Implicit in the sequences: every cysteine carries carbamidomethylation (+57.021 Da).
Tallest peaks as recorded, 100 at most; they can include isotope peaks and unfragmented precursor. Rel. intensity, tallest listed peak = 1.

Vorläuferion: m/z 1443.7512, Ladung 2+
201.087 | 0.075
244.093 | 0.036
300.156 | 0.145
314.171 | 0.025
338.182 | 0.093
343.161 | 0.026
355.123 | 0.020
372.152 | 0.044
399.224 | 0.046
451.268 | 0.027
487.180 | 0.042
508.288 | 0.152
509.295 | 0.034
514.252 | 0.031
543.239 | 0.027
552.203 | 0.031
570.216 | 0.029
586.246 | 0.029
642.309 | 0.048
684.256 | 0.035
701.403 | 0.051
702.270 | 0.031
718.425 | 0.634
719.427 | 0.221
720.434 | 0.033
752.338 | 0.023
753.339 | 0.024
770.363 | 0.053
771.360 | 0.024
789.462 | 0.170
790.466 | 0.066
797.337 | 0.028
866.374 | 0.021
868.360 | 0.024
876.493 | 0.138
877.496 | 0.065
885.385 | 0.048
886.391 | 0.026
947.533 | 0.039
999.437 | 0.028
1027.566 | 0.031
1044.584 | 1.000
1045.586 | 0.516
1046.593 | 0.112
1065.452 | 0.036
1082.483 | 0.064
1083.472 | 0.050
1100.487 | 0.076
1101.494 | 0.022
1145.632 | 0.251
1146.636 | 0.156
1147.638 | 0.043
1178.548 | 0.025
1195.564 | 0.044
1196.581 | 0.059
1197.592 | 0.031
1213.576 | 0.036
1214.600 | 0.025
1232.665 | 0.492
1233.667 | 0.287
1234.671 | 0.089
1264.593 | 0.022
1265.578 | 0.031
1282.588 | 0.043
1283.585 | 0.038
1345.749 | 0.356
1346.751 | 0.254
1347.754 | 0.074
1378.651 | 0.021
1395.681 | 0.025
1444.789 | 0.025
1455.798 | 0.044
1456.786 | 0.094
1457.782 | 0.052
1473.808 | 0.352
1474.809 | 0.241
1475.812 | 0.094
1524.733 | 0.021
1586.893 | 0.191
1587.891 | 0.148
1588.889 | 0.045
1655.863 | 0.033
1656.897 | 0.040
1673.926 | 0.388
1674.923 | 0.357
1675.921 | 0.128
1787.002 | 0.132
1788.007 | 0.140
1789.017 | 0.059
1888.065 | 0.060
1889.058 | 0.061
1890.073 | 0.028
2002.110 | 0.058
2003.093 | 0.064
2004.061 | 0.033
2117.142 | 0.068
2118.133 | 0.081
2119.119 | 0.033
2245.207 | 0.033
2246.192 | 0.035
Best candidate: AEVVDQQDNTLSLQLSTPASAPIGLYR
Posterior probability: 0.99
Elemental formula: C125H204N34O44; Monoisotopic mass: 2885.4771 Da; Precursor error: +3.7 ppm; Matched intensity: 91%; Bond coverage: 23 of 26; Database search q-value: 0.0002; Protein's organism: Sus scrofa; Neutral mass: 2885.488 Da; Order not fixed by the main ion series: A1-E2, P22-I23, Y26-R27
Ion assignments: 201.09 b2, 244.09 int(DQ), 300.16 b3, 314.17 int(VVD), 338.18 y2, 343.16 int(VDQ), 372.15 int(DQQ), 399.22 b4, 451.27 y3, 487.18 int(DQQD), 508.29 y4, 509.30 y4 M+1, 514.25 b5, 642.31 b6, 701.40 y6-NH3, 718.43 y6, 719.43 y6 M+1, 720.43 y6 M+2, 753.34 b7-NH3, 770.36 b7, 771.36 b7 M+1, 789.46 y7, 790.47 y7 M+1, 876.49 y8, 877.50 y8 M+1, 947.53 y9, 999.44 b9, 1027.57 y10-NH3, 1044.58 y10, 1045.59 y10 M+1, 1046.59 y10 M+2, 1082.48 b10-H2O, 1100.49 b10, 1101.49 b10 M+1, 1145.63 y11, 1146.64 y11 M+1, 1147.64 y11 M+2, 1195.56 b11-H2O, 1213.58 b11, 1232.67 y12, 1233.67 y12 M+1, 1234.67 y12 M+2, 1282.59 b12-H2O, 1283.59 b12-H2O M+1, 1345.75 y13, 1346.75 y13 M+1, 1347.75 y13 M+2, 1395.68 b13-H2O, 1455.80 y14-H2O, 1456.79 y14-NH3, 1457.78 y14-NH3 M+1, 1473.81 y14, 1474.81 y14 M+1, 1475.81 y14 M+2, 1524.73 b14-NH3, 1586.89 y15, 1587.89 y15 M+1, 1588.89 y15 M+2, 1656.90 y16-NH3, 1673.93 y16, 1674.92 y16 M+1, 1675.92 y16 M+2, 1787.00 y17, 1788.01 y17 M+1, 1789.02 y17 M+2, 1888.07 y18, 1889.06 y18 M+1, 1890.07 y18 M+2, 2002.11 y19, 2117.14 y20, 2118.13 y20 M+1, 2119.12 y20 M+2

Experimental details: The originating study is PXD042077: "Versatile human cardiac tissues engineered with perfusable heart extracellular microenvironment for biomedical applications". Sample organism: Sus scrofa domesticus. Sample conditions: material: decellularized heart extracellular matrix hydrogel. Cleaved with trypsin. The instrument in this experiment was Q Exactive HF; ions were fragmented by HCD.